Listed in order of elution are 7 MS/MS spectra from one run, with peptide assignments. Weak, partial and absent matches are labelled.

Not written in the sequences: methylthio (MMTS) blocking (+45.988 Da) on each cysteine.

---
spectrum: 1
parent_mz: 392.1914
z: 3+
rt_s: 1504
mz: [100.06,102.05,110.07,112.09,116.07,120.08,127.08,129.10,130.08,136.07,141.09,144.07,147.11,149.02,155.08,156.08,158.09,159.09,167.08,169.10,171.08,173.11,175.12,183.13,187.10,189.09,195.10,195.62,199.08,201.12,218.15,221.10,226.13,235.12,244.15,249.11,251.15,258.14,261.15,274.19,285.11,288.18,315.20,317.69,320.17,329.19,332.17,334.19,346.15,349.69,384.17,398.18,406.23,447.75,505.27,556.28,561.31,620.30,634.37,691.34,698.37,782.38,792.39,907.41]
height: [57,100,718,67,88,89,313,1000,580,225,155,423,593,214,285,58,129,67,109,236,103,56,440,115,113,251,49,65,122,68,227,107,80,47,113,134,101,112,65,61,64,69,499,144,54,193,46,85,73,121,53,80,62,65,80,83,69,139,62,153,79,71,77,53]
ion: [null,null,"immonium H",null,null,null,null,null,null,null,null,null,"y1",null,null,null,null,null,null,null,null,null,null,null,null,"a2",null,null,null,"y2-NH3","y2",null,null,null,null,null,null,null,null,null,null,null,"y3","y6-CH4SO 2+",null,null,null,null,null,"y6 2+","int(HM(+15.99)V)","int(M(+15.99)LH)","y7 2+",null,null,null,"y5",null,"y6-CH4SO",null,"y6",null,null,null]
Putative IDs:
  DTM(+15.99)LHM(+15.99)VPAK, 98%

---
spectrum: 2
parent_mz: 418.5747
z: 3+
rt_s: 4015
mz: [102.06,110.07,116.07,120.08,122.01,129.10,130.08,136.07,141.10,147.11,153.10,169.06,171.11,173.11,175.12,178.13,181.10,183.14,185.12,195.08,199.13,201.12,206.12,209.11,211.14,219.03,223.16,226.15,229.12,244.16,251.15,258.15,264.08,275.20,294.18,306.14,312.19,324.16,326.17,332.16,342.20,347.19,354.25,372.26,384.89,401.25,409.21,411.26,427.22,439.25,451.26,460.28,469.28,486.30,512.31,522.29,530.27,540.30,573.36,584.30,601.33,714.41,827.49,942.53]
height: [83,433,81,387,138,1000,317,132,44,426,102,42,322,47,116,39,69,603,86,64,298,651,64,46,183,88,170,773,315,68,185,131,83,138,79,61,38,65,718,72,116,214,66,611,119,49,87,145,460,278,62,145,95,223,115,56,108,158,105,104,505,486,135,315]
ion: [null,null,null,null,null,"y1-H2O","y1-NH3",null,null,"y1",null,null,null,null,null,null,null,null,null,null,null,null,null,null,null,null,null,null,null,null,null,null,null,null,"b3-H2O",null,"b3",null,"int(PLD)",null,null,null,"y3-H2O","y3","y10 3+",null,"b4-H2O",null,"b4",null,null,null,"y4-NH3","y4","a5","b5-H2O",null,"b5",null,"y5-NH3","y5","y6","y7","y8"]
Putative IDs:
  TPLDIIDNPKK, 80%
  TPLDLIDNPKK, 20%

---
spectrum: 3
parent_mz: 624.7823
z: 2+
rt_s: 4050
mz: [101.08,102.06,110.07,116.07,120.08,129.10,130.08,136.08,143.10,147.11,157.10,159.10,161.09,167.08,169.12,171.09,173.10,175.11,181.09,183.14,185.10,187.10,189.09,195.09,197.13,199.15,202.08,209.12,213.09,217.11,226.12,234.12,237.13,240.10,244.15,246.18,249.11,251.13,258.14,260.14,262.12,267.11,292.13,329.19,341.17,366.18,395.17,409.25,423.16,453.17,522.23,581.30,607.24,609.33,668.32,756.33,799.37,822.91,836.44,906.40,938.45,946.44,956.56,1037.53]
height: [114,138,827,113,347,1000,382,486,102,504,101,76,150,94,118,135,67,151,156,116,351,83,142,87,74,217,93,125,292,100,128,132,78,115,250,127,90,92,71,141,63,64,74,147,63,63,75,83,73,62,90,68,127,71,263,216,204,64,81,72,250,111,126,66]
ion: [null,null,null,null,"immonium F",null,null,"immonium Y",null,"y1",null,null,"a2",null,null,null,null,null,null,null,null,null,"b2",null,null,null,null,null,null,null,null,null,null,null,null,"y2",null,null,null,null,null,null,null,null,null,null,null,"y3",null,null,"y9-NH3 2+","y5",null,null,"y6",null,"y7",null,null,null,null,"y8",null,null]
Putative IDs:
  TSNFMSGDYVK, 99%

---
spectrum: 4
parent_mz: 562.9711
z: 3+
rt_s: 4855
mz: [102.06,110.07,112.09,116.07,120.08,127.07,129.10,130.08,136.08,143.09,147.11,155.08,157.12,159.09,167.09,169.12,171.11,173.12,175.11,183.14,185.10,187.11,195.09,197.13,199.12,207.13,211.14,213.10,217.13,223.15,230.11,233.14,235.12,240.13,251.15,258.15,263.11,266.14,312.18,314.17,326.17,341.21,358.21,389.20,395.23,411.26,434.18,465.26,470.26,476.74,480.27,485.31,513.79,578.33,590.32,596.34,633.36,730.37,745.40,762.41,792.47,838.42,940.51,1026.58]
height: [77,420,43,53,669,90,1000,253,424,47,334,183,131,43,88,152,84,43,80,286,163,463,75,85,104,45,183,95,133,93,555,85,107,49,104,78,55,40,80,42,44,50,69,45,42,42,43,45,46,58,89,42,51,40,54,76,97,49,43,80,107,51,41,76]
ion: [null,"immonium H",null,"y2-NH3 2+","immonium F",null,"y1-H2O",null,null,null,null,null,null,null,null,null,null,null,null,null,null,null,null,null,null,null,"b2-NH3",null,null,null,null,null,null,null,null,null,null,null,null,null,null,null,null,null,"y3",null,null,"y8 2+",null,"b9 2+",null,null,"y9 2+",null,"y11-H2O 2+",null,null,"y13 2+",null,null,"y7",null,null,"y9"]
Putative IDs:
  KVFDGNPHGILNFTK, 90%

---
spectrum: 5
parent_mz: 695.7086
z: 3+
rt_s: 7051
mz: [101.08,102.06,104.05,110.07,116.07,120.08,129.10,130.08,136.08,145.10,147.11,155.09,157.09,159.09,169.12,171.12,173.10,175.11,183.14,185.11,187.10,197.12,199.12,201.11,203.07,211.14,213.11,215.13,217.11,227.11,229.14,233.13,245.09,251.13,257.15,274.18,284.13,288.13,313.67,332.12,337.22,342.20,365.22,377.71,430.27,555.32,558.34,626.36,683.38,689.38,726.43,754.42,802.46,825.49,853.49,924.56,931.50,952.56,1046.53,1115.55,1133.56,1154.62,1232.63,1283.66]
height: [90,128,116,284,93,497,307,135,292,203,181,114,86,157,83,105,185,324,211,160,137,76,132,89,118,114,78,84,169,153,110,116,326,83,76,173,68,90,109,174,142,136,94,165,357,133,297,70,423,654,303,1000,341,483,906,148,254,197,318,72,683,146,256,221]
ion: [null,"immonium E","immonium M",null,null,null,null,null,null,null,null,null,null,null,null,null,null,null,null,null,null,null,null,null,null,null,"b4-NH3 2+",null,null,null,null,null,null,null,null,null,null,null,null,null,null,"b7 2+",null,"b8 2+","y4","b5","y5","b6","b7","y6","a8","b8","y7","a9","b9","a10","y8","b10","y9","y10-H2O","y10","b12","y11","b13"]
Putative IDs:
  RGEVLAGAVVSDEIMQGVVR, 99%

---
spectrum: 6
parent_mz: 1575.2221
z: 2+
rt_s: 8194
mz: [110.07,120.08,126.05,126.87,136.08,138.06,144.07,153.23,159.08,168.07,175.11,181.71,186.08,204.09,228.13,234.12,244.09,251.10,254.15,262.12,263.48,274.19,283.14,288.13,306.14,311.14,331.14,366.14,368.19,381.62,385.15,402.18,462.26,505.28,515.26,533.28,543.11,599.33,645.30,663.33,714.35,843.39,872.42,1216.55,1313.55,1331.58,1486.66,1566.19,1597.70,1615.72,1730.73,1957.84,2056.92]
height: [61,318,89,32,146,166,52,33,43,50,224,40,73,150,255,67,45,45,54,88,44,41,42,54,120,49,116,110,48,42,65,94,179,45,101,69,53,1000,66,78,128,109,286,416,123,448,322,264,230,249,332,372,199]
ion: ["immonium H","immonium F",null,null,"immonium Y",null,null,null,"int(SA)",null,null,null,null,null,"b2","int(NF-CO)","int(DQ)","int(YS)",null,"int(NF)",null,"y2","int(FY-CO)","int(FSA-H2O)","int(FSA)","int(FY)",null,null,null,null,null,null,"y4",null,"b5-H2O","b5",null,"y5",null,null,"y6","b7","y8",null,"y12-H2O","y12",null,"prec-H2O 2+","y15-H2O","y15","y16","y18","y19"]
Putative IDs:
  LNFSAFYSYVNLDQGVNTDESADHSTVR, 90%

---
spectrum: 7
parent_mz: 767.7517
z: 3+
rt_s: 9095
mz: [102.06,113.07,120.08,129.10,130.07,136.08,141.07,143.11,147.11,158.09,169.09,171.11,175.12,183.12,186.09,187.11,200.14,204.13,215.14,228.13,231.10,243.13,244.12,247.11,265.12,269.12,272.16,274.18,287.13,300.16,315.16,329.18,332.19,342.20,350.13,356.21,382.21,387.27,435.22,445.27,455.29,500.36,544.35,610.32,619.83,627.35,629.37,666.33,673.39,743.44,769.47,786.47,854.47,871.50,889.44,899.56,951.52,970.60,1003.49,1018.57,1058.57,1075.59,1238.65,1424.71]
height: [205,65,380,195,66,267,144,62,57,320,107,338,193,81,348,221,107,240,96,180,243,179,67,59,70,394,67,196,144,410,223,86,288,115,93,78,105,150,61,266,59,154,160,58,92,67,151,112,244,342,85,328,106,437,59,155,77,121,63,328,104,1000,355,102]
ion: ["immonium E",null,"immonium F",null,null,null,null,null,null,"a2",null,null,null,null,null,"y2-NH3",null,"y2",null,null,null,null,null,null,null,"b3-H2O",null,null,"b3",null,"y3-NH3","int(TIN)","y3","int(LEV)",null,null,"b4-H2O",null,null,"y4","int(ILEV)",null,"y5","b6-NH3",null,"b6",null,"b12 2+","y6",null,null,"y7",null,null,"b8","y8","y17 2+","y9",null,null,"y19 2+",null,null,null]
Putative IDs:
  NATINLFDKENAAILEVIQGK, 99%

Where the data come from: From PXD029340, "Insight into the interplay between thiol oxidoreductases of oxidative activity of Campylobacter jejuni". Sample from Campylobacter jejuni subsp. jejuni 81116. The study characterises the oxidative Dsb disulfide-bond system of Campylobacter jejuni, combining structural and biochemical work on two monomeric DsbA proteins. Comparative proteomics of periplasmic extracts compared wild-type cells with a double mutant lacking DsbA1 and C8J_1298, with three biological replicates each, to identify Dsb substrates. Sample details: strain: 81116; genome: CP000814; material: cells; extract: periplasmic proteins (osmotic shock, TCA precipitation); medium: BHI with 5% fetal bovine serum; time: 16-18 h; setting: microaerobic, 37 °C. Digestion: trypsin. Mass spectrometer used: Q Exactive.